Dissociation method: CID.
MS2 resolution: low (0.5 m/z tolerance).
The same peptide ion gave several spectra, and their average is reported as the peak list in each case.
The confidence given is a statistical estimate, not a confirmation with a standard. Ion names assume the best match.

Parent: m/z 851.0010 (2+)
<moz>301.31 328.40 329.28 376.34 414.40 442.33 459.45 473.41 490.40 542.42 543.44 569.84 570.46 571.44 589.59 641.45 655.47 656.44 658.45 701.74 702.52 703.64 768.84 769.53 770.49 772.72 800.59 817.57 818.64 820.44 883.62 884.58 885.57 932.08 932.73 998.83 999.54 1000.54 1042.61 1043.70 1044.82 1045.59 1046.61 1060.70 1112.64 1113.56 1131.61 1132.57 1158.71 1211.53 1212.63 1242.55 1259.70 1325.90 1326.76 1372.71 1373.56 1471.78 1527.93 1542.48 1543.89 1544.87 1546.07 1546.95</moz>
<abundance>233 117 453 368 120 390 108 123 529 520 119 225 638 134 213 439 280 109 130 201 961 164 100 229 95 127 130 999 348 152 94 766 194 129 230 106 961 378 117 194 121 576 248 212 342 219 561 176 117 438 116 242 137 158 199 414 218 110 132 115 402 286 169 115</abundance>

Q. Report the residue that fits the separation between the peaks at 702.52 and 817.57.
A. The residue matching the gap of 115.05 is aspartate (D), residue mass 115.03.

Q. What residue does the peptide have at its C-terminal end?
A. Residue: lysine (K).

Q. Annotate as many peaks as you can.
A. 376.34 [y1], 490.40 [y2], 702.52 [y4], 817.57 [y5], 1060.70 [y7], 1131.61 [y8], 1259.70 [y9], 1372.71 [y10], 329.28 [b1], 442.33 [b2], 570.46 [b3], 641.45 [b4], 769.53 [b5], 884.58 [b6], 999.54 [b7], 1112.64 [b8], 1325.90 [b10], 473.41 [y2-17], 1042.61 [y7-18], 301.31 [a1], 414.40 [a2], 542.42 [a3], 703.64 [y4+i], 770.49 [b5+i], 818.64 [y5+i], 885.57 [b6+i], 1000.54 [b7+i], 1113.56 [b8+i], 1132.57 [y8+i], 1373.56 [y10+i]

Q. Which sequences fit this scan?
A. (tmt)-VLQAQDDLVNK(tmt) (0.99)

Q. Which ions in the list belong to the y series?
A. y1, y2, y4, y5, y7, y8, y9 and y10.

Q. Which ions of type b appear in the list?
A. b1, b2, b3, b4, b5, b6, b7, b8 and b10.

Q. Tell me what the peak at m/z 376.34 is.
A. That's y1 at m/z 376.34, in other words the last residue (K), charge 1+.